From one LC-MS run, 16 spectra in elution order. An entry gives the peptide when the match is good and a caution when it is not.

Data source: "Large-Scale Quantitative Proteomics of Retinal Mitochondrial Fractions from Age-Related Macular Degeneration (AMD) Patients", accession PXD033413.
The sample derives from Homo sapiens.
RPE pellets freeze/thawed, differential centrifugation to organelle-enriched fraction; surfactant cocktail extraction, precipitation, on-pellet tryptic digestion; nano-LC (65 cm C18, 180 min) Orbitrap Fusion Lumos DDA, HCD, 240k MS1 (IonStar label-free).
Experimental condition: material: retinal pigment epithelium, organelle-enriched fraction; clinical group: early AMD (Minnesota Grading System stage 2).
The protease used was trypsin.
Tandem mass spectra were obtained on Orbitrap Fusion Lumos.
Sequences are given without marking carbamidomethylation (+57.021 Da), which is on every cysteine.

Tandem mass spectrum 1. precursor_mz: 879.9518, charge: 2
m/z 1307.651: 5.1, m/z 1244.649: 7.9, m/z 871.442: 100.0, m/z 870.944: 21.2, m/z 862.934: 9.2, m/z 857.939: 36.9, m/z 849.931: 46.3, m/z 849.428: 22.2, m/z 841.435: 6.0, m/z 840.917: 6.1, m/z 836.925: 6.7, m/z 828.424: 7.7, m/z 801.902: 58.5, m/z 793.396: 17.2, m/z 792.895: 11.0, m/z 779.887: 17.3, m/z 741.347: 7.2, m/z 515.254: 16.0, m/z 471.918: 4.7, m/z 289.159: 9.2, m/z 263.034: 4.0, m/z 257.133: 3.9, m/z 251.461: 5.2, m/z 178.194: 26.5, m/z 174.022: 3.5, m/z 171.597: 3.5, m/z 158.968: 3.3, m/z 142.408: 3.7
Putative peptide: TPPRPQGQRPEPENR
Match probability: 90%
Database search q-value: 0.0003
From protein: E3 ubiquitin-protein ligase RNF185 (RNF185, Q96GF1)
Protein positions: 106-120
Peaks accounted for:
289.16: y2
515.25: y4
741.35: y6
792.90: b14(2+)
793.40: b14(2+) M+1
870.94: p-18(2+)
871.44: p-17(2+)
1244.65: b11
1307.65: y11

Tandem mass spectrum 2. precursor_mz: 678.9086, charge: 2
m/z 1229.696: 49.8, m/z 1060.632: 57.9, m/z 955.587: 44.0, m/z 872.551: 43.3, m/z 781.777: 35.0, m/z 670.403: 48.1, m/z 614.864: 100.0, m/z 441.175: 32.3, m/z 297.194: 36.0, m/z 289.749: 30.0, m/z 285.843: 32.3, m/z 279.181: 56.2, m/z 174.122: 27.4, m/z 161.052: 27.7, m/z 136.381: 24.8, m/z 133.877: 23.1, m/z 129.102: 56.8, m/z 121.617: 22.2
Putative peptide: KPAPPRPKPPSGK
Match probability: 90%
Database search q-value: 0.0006
From protein: Epidermal growth factor receptor substrate 15-like 1 (EPS15L1, Q9UBC2)
Protein positions: 783-795
Peaks accounted for:
129.10: y1-18
279.18: b3-18
297.19: b3
614.86: y12(2+)
670.40: p-17(2+)
872.55: b8
1060.63: y10

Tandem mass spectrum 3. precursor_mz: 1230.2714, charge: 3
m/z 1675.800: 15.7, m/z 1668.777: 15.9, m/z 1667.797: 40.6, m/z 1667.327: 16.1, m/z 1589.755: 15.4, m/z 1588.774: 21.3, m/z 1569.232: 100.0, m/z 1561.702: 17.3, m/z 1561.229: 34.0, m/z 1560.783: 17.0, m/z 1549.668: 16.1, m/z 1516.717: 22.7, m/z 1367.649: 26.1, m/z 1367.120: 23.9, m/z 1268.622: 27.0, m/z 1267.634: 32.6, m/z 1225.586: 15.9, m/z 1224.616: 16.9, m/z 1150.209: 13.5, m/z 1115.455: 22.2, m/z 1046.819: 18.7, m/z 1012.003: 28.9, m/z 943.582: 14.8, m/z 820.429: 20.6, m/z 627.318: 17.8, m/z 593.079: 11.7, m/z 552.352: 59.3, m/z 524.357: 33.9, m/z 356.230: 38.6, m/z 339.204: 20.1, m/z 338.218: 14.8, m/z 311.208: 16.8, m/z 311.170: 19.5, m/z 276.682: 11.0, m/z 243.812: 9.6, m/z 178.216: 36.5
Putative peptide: KLNPVPGSYPTQSCHPHLSPSHPVSQTQHASGQK
Match probability: 60%
Peaks accounted for:
276.68: b5(2+)
311.17: internal-NPV
338.22: b3-18
339.20: b3-17
356.23: b3
524.36: a5
552.35: b5
627.32: y6
1012.00: y19(2+)
1224.62: p-17(3+)
1267.63: y12
1569.23: y29(2+)
1588.77: y15
1667.33: y31(2+)
1675.80: y16

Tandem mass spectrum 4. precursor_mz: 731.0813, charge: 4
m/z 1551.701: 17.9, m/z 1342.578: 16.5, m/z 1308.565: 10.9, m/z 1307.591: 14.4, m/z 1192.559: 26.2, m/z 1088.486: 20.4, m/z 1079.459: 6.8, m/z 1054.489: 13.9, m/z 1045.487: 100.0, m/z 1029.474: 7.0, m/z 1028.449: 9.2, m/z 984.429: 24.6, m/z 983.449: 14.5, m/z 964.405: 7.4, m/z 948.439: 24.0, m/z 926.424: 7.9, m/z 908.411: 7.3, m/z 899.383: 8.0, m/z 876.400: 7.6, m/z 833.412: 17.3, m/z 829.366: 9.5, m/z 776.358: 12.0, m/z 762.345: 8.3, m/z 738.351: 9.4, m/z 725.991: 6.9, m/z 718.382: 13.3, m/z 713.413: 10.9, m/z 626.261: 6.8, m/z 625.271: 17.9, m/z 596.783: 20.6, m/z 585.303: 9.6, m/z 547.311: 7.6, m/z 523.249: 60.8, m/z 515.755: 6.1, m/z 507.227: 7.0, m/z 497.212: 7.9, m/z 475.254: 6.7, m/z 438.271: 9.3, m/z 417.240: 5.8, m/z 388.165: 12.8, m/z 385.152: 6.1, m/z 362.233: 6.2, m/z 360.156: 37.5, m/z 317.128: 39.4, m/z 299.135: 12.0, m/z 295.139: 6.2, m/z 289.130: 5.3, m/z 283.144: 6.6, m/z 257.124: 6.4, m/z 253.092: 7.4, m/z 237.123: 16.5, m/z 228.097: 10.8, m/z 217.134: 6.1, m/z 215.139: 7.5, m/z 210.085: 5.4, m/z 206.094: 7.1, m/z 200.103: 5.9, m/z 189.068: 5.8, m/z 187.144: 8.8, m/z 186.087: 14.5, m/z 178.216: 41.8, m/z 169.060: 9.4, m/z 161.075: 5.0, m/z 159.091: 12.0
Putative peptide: MGQAGSTISNSHAQPFDFPDDNQNSKK
Match probability: 90%
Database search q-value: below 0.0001
From protein: Gap junction alpha-1 protein (GJA1, P17302)
Protein positions: 320-346
Peaks accounted for:
161.08: a2
186.09: internal-GQ
187.14: internal-TI-28
189.07: b2
200.10: internal-QA
215.14: internal-TI
257.12: internal-GQA
289.13: a3
317.13: b3
360.16: internal-PFD
388.17: b4
507.23: internal-PFDF
523.25: y9(2+)
596.78: y10(2+)
718.38: y6
725.99: y19(3+)
776.36: y13(2+)
833.41: y7
948.44: y8
1045.49: y9
1088.49: y19(2+)
1192.56: y10
1307.59: y11
1551.70: y13

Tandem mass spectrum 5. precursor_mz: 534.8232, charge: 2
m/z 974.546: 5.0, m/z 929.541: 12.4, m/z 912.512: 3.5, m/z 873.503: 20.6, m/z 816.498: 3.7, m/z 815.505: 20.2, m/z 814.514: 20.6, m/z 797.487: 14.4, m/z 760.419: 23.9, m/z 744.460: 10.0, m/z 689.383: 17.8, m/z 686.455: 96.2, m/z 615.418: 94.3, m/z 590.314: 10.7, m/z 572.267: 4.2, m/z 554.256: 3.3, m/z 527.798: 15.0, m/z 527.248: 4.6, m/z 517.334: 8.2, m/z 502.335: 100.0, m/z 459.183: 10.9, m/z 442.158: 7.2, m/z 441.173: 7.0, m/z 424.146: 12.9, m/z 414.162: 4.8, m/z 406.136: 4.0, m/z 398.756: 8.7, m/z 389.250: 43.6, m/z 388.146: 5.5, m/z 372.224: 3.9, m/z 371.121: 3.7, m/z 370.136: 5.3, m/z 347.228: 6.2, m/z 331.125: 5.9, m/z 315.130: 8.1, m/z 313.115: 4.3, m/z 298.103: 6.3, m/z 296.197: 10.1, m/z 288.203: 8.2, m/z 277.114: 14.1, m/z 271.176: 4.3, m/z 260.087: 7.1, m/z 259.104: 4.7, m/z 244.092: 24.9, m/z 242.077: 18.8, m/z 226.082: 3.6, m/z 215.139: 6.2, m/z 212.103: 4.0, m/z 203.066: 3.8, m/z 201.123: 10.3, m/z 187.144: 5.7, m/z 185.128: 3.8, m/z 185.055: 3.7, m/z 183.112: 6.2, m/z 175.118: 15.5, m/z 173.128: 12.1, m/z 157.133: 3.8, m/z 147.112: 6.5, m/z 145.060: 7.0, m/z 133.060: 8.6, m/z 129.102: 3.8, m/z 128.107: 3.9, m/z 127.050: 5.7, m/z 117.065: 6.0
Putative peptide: QPVGGLGLSIK
Match probability: 70%
Peaks accounted for:
129.10: y1-18
147.11: y1
347.23: y3
517.33: y5
744.46: y8

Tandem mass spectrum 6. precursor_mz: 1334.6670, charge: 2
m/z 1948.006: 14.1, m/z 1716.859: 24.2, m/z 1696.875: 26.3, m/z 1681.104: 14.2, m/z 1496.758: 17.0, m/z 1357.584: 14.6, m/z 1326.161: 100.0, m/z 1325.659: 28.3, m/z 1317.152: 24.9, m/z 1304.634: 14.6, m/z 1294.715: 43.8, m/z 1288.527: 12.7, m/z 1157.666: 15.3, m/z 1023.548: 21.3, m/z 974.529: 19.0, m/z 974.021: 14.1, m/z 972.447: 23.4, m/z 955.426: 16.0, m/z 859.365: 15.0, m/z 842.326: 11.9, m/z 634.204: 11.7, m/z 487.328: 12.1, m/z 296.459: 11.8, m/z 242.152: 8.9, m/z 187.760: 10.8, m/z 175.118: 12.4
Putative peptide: QDTYDVHLSLSDHGNKEQLTVIR
Match probability: 90%
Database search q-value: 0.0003
From protein: Cadherin-3 (CDH3, P22223)
Protein positions: 612-634
Peaks accounted for:
175.12: y1
842.33: b7-17
859.37: b7
955.43: b8-17
972.45: b8
974.02: y17(2+)
974.53: y17(2+) M+1
1023.55: y18(2+)
1157.67: y10
1294.72: y11
1325.66: p-18(2+)
1326.16: p-17(2+)
1357.58: b12-17
1496.76: y13
1696.88: y15

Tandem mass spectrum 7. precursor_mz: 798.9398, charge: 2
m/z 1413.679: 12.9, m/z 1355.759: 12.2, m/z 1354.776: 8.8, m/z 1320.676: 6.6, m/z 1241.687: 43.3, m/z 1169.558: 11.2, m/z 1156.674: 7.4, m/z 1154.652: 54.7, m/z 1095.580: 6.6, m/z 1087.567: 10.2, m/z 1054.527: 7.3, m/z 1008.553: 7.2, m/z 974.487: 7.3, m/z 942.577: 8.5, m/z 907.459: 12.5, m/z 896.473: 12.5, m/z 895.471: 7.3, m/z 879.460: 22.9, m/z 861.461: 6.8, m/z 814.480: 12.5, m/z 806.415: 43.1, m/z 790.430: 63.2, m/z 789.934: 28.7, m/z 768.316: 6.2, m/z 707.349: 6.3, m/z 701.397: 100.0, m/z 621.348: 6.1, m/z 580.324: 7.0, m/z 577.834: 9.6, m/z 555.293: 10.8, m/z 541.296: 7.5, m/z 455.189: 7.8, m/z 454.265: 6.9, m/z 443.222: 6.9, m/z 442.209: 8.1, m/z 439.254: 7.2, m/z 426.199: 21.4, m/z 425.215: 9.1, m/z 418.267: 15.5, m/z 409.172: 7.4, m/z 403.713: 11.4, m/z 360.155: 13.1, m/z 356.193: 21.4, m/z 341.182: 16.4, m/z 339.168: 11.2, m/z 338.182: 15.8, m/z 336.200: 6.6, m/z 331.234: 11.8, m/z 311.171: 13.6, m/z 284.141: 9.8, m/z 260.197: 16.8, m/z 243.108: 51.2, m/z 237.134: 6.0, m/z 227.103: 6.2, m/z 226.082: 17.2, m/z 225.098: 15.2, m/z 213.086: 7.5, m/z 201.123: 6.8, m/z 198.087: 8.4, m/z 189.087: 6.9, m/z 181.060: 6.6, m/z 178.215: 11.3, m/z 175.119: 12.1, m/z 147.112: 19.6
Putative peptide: QNISPDKIPWSALK
Match probability: 99%
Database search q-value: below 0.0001
From protein: Cytoplasmic dynein 1 heavy chain 1 (DYNC1H1, Q14204)
Protein positions: 4231-4244
Peaks accounted for:
147.11: y1
201.12: internal-IS
213.09: internal-PD
225.10: b2-18
226.08: b2-17
243.11: b2
260.20: y2
284.14: internal-PW
331.23: y3
338.18: b3-18
339.17: b3-17
341.18: internal-PDK
356.19: b3
418.27: y4
425.22: b4-18
426.20: b4-17
442.21: internal-PWSA
443.22: b4
454.27: internal-PDKI
555.29: internal-PWSAL
577.83: y10(2+)
621.35: y11(2+)
701.40: y6
789.93: p-18(2+)
790.43: p-17(2+)
814.48: y7
879.46: b8-17
896.47: b8
942.58: y8
1154.65: y10
1241.69: y11
1354.78: y12

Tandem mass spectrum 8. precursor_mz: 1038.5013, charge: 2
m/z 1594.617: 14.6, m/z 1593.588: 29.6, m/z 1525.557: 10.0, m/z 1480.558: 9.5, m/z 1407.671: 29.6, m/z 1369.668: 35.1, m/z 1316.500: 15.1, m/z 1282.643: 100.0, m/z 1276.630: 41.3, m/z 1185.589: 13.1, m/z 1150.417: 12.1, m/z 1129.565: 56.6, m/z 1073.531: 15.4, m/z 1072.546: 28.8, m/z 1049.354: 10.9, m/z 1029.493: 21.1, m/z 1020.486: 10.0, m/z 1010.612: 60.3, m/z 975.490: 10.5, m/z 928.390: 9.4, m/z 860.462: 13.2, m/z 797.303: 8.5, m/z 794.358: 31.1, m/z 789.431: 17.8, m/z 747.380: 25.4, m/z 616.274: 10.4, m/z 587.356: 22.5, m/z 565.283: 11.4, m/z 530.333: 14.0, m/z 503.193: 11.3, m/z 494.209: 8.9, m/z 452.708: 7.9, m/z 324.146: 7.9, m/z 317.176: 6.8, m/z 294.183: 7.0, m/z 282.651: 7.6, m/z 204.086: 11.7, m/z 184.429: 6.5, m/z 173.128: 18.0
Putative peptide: TPAGGWHSPPSPDMQELLR
Match probability: 90%
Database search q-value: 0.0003
From protein: WD repeat-containing protein 81 (WDR81, Q562E7)
Protein positions: 14-32
Peaks accounted for:
530.33: y4
789.43: y6
794.36: b8
1029.49: p-18(2+)
1185.59: y10
1282.64: y11
1369.67: y12

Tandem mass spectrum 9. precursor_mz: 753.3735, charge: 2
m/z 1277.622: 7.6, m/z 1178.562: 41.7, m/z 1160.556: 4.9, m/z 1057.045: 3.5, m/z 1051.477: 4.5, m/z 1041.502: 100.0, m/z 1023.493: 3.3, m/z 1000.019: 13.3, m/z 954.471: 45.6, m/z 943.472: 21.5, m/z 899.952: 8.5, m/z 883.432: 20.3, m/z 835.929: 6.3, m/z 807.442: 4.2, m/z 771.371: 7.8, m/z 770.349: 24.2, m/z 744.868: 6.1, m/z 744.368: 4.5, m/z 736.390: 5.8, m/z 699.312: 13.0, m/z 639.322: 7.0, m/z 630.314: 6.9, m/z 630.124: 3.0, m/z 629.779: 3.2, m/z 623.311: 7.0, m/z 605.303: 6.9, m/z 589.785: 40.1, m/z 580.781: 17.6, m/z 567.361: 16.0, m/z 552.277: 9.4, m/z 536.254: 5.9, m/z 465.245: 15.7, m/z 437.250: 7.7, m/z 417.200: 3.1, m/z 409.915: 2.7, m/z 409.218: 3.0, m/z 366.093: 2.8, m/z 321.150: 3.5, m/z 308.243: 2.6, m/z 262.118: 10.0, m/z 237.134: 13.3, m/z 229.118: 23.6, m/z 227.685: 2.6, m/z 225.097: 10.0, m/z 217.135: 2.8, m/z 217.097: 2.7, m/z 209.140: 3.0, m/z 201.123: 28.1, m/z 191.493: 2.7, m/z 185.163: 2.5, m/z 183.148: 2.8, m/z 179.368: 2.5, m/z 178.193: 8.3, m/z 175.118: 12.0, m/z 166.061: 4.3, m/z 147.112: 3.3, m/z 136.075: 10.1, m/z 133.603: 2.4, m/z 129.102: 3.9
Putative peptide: DIVHSALAYTMER
Match probability: 99%
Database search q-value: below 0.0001
From protein: Glutamate dehydrogenase 2, mitochondrial (GLUD2, P49448)
Protein positions: 504-516
Peaks accounted for:
136.08: Imm-Y
175.12: y1
201.12: a2
209.14: internal-VH-28
225.10: internal-HS
229.12: b2
237.13: internal-VH
409.22: internal-HSAL
437.25: a4
465.25: b4
536.25: y4
552.28: b5
580.78: y10-18(2+)
589.79: y10(2+)
605.30: b6-18
623.31: b6
630.31: y11-18(2+)
639.32: y11(2+)
699.31: y5
744.37: p-18(2+)
744.87: p-17(2+)
770.35: y6
807.44: b8
883.43: y7
954.47: y8
1023.49: y9-18
1041.50: y9
1160.56: y10-18
1178.56: y10
1277.62: y11

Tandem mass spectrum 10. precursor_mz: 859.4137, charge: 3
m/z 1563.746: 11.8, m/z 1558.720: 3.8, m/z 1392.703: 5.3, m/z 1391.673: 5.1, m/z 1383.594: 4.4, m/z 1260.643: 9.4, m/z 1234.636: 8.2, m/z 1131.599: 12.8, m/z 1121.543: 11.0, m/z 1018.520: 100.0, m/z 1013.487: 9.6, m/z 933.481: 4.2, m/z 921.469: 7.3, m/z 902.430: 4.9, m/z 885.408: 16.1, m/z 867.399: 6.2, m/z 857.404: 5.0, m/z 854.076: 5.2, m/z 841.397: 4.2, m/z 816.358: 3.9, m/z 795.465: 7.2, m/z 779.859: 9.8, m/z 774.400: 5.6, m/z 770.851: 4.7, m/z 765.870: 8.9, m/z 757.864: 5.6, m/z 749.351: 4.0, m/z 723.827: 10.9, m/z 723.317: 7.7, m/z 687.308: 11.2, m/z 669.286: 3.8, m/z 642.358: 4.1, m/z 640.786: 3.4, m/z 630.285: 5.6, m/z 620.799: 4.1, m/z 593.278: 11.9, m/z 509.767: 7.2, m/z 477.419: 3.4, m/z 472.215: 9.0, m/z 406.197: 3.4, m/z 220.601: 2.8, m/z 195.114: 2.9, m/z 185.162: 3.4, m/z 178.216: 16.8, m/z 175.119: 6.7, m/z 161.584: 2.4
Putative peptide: ERADGTGPTKGDMEIPFEEVLER
Match probability: 99%
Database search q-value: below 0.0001
From protein: Wolframin (WFS1, O76024)
Protein positions: 72-94
Peaks accounted for:
175.12: y1
472.22: b4
509.77: y8(2+)
593.28: b12(2+)
630.29: b6
669.29: b7-18
687.31: b7
723.32: b14(2+)
770.85: b15-18(2+)
774.40: y6
779.86: b15(2+)
867.40: b9-18
885.41: b9
921.47: y7
1013.49: b10
1018.52: y8
1131.60: y9
1260.64: y10
1391.67: y11
1558.72: b15
1563.75: y13

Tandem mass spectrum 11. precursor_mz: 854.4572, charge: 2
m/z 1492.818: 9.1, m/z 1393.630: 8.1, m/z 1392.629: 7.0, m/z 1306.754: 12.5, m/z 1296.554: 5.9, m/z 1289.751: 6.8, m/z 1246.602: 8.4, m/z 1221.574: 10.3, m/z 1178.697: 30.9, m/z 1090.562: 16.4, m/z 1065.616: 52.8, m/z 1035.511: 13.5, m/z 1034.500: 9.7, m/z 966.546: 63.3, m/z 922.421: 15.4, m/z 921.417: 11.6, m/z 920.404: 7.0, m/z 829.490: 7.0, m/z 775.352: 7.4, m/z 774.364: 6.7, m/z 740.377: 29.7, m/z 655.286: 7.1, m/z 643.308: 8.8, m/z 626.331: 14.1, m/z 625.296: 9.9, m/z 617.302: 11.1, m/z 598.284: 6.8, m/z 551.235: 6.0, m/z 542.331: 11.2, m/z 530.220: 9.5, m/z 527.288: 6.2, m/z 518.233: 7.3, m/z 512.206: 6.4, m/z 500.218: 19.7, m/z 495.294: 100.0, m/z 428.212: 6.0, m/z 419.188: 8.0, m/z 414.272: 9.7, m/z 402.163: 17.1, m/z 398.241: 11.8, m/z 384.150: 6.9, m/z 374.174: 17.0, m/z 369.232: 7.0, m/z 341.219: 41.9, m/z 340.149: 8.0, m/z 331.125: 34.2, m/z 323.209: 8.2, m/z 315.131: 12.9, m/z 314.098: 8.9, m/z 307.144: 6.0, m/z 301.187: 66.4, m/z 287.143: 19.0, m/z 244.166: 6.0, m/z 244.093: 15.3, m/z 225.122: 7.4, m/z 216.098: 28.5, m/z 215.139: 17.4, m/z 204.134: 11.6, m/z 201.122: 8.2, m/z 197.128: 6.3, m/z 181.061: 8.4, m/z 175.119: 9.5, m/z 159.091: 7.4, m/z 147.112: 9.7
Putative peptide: SQDAQLVLLNMPGPPK
Match probability: 99%
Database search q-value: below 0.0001
From protein: Solute carrier family 12 member 7 (SLC12A7, Q9Y666)
Protein positions: 1031-1046
Peaks accounted for:
147.11: y1
216.10: b2
244.09: internal-QD
244.17: y2
314.10: b3-17
315.13: internal-QDA
323.21: y3-18
331.13: b3
341.22: y3
384.15: b4-18
398.24: y4
402.16: b4
428.21: internal-DAQL
495.29: y5
512.21: b5-18
530.22: b5
625.30: b6-18
626.33: y6
643.31: b6
740.38: y7
966.55: y9
1065.62: y10
1178.70: y11
1306.75: y12
1492.82: y14

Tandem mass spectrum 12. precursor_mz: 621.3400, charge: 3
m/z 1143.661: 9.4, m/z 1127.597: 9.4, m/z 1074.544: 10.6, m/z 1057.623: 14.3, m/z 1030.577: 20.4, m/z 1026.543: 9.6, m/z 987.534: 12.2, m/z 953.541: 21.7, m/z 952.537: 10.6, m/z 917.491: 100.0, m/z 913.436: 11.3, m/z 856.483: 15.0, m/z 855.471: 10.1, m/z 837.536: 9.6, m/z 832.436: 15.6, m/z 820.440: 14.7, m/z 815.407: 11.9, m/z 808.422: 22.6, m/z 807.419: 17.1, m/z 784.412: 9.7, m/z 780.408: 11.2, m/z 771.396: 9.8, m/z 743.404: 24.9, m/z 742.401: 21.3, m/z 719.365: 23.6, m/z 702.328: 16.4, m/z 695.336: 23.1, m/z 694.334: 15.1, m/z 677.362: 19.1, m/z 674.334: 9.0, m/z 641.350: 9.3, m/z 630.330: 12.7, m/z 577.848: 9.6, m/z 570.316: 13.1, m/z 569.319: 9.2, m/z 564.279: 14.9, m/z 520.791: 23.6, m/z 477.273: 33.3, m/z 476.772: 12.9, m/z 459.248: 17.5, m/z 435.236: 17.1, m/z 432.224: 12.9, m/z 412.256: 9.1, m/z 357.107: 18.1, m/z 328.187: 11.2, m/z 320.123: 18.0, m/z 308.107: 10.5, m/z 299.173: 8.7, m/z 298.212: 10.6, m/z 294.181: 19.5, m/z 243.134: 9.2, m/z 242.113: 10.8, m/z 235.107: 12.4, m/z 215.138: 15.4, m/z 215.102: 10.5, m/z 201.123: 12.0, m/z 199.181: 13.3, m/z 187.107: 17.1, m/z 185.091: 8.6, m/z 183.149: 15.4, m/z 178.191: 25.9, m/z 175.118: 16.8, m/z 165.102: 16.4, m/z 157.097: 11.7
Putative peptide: FCNLALLLPTVTKEDK
Match probability: 90%
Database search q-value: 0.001
From protein: Regulator of microtubule dynamics protein 2 (RMDN2, Q96LZ7)
Protein positions: 380-395
Peaks accounted for:
298.21: internal-LAL
299.17: internal-NLA
308.11: b2
412.26: internal-NLAL
459.25: y8(2+)
702.33: b6-17
815.41: b7-17
820.44: y7
832.44: b7
917.49: y8
1030.58: y9
1143.66: y10
Probably co-isolated: KENIIAFEEIIEPYR, 3+, precursor 622.00. Ions: y1 175.12, y3 435.24, y4 564.28, y5 677.36, b9 1074.54

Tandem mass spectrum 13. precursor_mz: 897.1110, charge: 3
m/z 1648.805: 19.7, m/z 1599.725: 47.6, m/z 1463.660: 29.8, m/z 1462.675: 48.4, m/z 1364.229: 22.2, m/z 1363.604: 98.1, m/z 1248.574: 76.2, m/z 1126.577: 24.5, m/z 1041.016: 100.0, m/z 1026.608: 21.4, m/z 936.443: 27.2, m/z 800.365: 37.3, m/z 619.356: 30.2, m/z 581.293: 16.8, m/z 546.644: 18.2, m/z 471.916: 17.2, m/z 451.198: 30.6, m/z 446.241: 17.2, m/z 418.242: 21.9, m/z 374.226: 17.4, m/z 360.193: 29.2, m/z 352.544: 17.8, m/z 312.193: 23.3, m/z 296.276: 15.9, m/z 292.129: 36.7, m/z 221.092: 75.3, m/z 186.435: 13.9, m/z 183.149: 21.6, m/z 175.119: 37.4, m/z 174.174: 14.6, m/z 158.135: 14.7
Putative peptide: YGAFGLPITVAHVDGQTHMLFGSDR
Match probability: 90%
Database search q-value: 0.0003
From protein: Glutathione S-transferase kappa 1 (GSTK1, Q9Y2Q3)
Protein positions: 178-202
Peaks accounted for:
175.12: y1
221.09: b2
292.13: b3
312.19: internal-PIT
619.36: internal-PITVAH
800.37: y14(2+)
1041.02: y19(2+)
1248.57: y11
1363.60: y12
1462.68: y13
1599.73: y14

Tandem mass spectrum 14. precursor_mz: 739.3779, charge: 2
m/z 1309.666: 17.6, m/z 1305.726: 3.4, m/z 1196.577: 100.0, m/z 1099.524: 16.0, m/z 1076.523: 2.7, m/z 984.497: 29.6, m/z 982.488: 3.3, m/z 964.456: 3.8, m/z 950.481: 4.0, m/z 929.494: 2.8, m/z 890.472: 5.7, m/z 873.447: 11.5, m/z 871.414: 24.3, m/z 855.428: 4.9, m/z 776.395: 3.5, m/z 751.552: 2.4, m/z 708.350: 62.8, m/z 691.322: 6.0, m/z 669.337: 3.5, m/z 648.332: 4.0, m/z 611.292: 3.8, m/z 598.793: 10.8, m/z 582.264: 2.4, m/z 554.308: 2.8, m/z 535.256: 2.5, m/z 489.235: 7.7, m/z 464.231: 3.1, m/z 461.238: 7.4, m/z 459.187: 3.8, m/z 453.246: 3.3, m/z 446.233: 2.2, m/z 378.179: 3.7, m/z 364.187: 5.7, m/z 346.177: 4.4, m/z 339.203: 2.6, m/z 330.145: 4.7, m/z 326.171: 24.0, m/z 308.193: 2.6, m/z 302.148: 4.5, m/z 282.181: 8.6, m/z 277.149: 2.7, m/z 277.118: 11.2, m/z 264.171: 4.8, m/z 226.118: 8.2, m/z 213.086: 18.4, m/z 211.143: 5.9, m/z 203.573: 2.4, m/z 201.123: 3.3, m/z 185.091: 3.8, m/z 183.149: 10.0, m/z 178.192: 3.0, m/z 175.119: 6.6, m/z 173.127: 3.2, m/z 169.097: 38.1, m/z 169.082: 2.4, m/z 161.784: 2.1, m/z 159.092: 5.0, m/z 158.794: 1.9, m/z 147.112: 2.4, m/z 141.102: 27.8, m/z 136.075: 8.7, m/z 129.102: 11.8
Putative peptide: APLPDLYPFGTMR
Match probability: 99%
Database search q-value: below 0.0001
From protein: Probable ATP-dependent RNA helicase DDX17 (DDX17, Q92841)
Protein positions: 69-81
Peaks accounted for:
136.08: Imm-Y
141.10: a2
169.10: b2
175.12: y1
183.15: internal-PL-28
185.09: internal-PD-28
211.14: internal-PL
213.09: internal-PD
264.17: b3-18
282.18: b3
302.15: internal-PFG
326.17: internal-LPD
464.23: y4
489.24: internal-PDLY
598.79: y10(2+)
611.29: y5
691.32: y6-17
708.35: y6
871.41: y7
984.50: y8
1099.52: y9
1196.58: y10
1309.67: y11

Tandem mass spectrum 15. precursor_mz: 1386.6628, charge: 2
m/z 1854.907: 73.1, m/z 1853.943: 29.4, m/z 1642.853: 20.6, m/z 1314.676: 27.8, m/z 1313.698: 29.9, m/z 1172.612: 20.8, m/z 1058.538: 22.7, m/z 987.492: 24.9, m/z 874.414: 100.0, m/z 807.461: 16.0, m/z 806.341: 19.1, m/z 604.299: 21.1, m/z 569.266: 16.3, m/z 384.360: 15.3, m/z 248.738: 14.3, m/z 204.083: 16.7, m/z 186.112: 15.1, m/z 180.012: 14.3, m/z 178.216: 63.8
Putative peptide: NISDGFDGIPDNVDAALALPAHSYSGR
Match probability: 90%
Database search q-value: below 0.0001
From protein: Vitronectin (VTN, P04004)
Protein positions: 242-268
Peaks accounted for:
569.27: y5
806.34: b8
874.41: y8
987.49: y9
1058.54: y10
1313.70: y13
1853.94: y18

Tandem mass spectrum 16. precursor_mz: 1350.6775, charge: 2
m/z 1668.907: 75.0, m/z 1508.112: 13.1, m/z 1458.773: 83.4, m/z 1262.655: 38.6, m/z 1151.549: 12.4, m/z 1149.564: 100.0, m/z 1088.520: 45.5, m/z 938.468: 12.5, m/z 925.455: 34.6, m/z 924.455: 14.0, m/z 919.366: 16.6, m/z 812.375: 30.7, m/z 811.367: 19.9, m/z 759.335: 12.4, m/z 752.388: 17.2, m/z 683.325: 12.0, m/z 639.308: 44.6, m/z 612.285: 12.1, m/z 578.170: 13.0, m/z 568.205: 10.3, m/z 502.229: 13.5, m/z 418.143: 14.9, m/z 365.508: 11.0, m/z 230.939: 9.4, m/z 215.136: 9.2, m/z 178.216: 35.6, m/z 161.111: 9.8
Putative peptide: ELVCAGECLPLPVLPNWIGGGYGTK
Match probability: 90%
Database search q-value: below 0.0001
From protein: Sclerostin domain-containing protein 1 (SOSTDC1, Q6X4U4)
Protein positions: 97-121
Peaks accounted for:
215.14: a2
502.23: b4
612.29: b6-18
639.31: y7
752.39: y8
759.34: b7
919.37: b8
938.47: y9
1149.56: y11
1262.66: y12
1458.77: y14
1668.91: y16